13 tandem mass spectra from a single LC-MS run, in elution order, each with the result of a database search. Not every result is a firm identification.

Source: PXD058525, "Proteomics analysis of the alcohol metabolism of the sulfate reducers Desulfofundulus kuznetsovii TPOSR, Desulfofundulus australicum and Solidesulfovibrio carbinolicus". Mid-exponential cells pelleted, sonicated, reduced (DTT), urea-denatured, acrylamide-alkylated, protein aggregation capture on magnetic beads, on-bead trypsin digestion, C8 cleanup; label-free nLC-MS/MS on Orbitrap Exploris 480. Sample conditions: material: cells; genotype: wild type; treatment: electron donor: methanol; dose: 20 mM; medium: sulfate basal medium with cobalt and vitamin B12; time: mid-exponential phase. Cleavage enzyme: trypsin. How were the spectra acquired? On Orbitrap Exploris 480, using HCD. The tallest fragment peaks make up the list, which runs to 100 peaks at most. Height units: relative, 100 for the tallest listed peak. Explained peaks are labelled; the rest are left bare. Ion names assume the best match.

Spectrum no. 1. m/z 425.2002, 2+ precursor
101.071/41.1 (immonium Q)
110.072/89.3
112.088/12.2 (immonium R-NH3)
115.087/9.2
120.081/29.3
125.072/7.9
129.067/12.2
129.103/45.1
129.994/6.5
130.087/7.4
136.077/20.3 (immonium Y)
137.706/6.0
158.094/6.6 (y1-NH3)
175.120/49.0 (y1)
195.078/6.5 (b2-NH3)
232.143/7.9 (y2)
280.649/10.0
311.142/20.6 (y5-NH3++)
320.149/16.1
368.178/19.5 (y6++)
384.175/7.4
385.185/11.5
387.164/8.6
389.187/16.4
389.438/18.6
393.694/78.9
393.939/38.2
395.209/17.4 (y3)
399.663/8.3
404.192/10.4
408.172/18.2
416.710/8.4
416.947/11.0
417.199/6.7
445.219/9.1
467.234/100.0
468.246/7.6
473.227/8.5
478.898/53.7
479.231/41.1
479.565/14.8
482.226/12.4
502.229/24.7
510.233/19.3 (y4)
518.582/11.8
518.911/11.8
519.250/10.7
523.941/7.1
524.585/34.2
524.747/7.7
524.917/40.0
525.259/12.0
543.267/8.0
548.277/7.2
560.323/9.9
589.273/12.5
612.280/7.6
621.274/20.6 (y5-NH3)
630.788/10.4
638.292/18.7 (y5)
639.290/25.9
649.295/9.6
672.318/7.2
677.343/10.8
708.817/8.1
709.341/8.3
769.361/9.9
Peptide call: NPQDYGR (high)
Elemental formula: C35H52N12O13 | Mass error: +9.6 ppm

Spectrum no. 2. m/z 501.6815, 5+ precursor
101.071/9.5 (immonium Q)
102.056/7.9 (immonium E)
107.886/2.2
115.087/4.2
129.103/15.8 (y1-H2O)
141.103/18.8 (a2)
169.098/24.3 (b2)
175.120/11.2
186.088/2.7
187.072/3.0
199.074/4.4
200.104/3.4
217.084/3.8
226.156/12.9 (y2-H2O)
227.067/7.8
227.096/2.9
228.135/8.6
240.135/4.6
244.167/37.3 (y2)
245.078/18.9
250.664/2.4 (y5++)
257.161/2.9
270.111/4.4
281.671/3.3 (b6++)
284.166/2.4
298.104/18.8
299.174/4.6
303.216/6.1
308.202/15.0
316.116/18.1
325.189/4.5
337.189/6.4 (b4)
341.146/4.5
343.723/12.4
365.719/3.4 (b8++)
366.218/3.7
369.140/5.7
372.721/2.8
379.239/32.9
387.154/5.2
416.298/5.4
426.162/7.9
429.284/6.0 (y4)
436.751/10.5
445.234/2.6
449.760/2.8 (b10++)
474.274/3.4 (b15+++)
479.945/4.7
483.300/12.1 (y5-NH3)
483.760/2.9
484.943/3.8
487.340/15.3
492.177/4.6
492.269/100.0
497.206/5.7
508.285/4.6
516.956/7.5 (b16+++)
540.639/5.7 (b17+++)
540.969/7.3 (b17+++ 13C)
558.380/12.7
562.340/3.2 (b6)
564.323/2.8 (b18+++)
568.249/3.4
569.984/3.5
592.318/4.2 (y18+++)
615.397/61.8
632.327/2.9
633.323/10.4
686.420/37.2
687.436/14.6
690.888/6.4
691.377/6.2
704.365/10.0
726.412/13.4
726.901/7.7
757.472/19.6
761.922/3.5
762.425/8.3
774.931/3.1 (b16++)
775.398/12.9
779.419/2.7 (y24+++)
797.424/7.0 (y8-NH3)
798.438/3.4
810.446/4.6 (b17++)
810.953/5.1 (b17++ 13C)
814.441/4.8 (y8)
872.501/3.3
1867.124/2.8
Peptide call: PAPAPKPAPAPKPEAQAAQGEAGKPK (high)
Elemental formula: C112H182N32O33 | Mass error: +6.5 ppm

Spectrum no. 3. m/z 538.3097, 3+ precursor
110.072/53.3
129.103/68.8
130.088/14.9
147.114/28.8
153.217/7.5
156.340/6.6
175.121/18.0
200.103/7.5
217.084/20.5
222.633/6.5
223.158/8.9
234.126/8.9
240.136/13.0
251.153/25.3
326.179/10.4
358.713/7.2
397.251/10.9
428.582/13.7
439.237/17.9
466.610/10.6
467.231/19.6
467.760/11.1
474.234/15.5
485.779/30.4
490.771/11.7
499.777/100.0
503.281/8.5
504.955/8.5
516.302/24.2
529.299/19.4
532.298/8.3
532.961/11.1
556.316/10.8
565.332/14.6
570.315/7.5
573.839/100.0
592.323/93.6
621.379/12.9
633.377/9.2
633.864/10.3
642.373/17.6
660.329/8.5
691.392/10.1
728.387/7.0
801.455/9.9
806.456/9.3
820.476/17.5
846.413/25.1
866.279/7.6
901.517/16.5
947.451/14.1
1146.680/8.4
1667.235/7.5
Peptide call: unassigned

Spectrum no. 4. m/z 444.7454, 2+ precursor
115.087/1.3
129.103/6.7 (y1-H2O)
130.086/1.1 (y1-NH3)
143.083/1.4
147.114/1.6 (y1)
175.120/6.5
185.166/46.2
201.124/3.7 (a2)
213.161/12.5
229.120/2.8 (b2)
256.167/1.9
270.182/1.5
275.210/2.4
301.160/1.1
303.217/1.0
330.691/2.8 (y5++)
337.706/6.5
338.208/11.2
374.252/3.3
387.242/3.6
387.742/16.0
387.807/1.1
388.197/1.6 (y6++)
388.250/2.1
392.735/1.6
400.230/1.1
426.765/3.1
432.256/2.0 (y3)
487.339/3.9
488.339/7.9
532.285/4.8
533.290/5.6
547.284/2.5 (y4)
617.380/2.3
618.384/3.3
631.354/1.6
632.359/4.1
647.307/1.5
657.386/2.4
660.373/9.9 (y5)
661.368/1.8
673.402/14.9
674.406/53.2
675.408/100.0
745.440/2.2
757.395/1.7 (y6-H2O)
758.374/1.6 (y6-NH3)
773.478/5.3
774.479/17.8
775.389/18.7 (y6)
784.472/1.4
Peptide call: IDLDREK (moderate)
Further peaks fit a co-eluting peptide: LVGEIAKR (2+), giving 175.12 = y1, 213.16 = b2, 270.18 = b3, 303.22 = y2, 374.25 = y3, 487.34 = y4, 673.40 = y6

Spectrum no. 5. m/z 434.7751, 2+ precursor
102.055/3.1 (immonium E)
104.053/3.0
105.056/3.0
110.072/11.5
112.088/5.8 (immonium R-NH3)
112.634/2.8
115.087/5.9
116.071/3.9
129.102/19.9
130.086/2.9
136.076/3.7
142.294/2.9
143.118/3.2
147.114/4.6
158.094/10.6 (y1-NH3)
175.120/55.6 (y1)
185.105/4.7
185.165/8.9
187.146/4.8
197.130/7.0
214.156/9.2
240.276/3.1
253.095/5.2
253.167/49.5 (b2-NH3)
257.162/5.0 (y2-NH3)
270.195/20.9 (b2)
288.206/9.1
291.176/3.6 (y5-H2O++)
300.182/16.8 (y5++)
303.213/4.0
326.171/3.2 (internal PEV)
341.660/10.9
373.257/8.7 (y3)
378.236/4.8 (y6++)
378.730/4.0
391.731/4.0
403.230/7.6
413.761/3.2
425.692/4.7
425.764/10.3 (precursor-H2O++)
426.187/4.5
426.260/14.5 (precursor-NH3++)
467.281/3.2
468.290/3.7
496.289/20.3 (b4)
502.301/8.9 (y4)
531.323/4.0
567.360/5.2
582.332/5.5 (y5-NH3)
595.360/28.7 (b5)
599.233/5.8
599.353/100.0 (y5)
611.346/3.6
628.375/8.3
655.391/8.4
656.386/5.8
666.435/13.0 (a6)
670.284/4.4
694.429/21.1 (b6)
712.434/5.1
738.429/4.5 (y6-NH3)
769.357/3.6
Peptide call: LRPEVVR (high)
Elemental formula: C38H69N13O10 | Mass error: +7.6 ppm

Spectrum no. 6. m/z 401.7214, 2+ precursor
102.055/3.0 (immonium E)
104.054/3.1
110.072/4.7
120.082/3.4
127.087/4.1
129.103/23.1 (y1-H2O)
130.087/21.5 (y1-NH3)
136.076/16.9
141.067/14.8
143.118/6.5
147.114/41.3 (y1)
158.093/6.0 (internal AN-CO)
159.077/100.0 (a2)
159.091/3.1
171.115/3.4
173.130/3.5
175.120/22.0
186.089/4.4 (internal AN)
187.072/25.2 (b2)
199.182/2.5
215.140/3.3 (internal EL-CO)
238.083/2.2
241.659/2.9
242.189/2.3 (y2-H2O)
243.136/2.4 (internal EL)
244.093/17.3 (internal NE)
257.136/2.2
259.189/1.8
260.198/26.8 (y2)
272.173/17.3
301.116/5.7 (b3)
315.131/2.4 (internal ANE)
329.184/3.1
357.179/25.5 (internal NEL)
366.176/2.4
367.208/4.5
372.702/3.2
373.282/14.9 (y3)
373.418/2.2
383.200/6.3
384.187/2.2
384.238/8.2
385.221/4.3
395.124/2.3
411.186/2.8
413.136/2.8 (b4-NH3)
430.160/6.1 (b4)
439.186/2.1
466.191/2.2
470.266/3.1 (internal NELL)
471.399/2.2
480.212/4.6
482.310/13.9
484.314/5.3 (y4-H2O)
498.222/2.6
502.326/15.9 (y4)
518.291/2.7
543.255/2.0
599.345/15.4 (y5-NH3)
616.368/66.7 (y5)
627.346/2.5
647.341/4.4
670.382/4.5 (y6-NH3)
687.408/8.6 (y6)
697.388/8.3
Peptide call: DANELLK (high)
Elemental formula: C34H59N9O13 | Mass error: +6.2 ppm

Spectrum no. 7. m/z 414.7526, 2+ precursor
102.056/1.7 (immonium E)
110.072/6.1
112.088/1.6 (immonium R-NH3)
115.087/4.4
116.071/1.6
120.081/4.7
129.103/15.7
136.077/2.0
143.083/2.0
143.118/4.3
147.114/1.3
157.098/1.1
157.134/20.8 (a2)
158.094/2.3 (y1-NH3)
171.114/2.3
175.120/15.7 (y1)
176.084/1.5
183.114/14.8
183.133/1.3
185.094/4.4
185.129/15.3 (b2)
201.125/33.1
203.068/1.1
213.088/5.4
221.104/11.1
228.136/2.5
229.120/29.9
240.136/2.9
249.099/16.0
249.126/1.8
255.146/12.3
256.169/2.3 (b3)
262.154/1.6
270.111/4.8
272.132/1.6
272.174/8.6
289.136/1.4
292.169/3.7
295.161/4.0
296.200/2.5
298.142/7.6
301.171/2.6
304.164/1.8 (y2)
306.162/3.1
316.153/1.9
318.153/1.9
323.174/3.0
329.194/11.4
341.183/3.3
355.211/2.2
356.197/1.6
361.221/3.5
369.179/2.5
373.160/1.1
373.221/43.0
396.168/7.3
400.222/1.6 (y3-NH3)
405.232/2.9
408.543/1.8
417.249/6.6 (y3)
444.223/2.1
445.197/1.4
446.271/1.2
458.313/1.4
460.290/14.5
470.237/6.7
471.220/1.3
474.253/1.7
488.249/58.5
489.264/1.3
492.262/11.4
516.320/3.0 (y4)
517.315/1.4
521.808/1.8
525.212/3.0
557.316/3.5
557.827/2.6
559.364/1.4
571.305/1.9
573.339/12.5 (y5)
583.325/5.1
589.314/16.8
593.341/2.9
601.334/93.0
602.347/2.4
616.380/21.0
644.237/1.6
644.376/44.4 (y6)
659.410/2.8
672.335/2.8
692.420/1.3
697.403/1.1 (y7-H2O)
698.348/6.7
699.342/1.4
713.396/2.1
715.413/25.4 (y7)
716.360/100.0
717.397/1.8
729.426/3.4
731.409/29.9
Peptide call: LAAGVLER (very high)
Elemental formula: C36H65N11O11 | Mass error: +5.0 ppm

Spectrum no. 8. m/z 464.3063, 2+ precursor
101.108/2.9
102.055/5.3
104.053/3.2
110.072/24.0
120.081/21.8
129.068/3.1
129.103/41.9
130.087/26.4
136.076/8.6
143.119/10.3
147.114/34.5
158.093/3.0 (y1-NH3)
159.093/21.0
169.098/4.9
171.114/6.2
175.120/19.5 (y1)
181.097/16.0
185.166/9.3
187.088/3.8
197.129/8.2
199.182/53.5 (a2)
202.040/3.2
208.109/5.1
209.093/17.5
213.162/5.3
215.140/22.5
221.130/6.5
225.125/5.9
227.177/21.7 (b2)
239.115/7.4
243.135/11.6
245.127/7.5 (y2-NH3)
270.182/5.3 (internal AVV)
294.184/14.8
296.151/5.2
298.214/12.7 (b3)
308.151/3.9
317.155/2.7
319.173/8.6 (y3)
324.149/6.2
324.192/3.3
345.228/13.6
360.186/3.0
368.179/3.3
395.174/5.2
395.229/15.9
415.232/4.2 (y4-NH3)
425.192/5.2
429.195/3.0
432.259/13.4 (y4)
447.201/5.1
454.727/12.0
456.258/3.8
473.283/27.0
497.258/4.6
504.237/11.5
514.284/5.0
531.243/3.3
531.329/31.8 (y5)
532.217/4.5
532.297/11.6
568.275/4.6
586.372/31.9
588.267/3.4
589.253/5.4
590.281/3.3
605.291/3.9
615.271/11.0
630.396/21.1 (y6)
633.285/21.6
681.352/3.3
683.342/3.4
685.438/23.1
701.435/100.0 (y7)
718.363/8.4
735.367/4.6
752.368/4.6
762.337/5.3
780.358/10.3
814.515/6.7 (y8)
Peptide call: LIAVVLGSR (very high)
Elemental formula: C42H78N12O11 | Mass error: +7.3 ppm
Further peaks fit a co-eluting peptide: ELVIQGLR (2+), giving 243.14 = b2, 345.23 = y3, 473.28 = y4, 586.37 = y5, 685.44 = y6

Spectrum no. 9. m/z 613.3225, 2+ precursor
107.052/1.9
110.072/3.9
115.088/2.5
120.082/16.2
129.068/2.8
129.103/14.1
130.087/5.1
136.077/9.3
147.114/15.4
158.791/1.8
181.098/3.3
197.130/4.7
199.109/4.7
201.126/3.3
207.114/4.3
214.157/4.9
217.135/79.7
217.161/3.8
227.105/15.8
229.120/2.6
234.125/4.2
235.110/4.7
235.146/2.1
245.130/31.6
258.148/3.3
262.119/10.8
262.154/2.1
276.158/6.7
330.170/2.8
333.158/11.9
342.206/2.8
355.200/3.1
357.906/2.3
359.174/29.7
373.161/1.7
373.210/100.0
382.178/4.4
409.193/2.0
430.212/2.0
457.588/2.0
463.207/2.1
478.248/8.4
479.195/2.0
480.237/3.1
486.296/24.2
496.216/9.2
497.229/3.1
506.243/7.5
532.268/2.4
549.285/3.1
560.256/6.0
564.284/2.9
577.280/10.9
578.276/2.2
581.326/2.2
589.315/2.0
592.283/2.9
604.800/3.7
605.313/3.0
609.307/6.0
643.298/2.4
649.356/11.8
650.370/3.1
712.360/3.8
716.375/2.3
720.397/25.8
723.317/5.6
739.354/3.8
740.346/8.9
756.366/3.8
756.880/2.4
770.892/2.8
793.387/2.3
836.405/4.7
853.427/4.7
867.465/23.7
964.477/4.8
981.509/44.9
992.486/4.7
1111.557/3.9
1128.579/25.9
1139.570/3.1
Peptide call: no peptide assigned

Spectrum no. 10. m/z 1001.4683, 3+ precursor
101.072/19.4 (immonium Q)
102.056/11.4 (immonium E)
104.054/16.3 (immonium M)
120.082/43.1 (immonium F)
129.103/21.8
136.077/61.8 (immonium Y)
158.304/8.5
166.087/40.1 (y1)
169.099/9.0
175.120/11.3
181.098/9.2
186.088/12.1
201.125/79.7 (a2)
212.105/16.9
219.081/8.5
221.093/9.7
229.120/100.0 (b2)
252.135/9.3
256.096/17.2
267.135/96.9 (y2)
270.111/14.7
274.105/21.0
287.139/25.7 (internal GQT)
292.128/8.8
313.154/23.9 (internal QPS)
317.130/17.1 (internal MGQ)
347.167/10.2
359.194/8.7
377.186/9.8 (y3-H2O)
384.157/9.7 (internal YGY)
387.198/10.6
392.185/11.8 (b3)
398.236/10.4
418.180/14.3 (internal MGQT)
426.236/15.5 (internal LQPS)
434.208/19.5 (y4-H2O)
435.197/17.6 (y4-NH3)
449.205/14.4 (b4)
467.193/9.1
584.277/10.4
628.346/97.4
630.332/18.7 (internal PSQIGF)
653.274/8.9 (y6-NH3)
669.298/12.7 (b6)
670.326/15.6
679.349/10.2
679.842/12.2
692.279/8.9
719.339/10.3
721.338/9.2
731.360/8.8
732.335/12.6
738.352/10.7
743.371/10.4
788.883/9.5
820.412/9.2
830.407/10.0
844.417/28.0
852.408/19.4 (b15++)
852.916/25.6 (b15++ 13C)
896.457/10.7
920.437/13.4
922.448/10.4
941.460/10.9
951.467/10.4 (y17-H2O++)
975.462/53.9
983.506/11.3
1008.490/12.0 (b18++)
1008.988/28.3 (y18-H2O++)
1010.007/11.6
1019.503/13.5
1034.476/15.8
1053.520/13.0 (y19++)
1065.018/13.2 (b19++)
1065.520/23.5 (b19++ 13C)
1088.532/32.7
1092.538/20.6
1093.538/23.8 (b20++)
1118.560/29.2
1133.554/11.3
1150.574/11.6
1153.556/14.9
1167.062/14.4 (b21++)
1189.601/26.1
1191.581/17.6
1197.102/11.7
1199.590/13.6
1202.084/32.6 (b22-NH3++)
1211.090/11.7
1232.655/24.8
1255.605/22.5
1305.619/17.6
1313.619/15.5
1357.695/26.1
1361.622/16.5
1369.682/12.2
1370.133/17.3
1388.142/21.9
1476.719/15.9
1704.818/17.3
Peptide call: VEYGYGLDADKHNLQPSQIGFSMGQTF (high)
Elemental formula: C134H196N34O43S | Mass error: -2.8 ppm

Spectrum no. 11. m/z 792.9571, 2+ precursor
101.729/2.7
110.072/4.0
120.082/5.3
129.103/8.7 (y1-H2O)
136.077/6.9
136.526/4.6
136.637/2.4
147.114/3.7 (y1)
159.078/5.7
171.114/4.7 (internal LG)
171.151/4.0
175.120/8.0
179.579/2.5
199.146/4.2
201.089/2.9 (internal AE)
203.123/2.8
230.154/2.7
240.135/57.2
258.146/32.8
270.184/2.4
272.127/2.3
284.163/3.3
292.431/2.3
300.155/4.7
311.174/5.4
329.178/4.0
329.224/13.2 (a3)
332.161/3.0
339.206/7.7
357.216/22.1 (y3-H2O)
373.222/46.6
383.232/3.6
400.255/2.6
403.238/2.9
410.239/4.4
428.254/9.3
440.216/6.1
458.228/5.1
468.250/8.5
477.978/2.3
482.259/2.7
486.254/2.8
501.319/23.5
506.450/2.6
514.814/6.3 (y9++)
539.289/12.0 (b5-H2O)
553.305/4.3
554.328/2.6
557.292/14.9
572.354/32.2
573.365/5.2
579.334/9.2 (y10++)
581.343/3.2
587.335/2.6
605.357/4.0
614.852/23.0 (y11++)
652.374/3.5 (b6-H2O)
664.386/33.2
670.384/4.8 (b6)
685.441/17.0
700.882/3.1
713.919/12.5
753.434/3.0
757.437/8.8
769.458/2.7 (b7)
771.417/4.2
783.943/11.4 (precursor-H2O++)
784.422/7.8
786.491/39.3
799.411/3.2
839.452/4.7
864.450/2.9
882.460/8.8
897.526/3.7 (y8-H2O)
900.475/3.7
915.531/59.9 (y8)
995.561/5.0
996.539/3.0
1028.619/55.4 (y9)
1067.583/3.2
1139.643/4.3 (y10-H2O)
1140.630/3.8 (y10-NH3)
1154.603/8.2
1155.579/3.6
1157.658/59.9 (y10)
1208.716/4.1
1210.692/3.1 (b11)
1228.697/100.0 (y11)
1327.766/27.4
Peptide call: RSLAEIVDLGRDIK (very low)

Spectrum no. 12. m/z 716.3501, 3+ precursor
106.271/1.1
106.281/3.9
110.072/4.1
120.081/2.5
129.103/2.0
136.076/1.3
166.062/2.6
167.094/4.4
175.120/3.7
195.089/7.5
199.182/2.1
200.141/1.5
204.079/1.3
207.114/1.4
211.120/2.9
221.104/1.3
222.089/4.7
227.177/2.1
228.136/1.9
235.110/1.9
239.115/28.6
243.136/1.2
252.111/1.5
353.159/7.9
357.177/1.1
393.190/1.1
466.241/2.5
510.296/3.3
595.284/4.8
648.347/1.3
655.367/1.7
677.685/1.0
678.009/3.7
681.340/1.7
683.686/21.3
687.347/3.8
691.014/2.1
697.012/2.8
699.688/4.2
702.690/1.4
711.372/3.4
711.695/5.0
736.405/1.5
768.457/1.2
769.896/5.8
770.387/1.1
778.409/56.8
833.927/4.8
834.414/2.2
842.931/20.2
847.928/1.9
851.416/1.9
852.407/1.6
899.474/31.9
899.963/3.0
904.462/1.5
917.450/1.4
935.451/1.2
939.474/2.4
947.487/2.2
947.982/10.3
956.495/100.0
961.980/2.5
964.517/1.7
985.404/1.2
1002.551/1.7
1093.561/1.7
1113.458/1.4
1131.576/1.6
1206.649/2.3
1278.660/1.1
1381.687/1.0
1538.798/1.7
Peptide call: no peptide assigned

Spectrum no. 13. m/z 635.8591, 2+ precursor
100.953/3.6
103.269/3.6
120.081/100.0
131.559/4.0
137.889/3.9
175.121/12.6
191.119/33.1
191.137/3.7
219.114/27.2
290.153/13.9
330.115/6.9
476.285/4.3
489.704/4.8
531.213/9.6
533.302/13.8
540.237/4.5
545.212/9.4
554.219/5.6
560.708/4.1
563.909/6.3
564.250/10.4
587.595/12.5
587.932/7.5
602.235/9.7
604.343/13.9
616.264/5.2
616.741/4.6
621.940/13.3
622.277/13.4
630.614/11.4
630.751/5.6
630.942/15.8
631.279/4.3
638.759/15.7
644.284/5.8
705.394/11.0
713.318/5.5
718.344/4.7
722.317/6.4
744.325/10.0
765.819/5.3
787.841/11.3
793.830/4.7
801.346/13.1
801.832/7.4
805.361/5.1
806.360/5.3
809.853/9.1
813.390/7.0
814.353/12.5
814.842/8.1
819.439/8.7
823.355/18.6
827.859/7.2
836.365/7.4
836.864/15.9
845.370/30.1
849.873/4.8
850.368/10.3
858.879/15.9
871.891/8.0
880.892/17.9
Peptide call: unidentified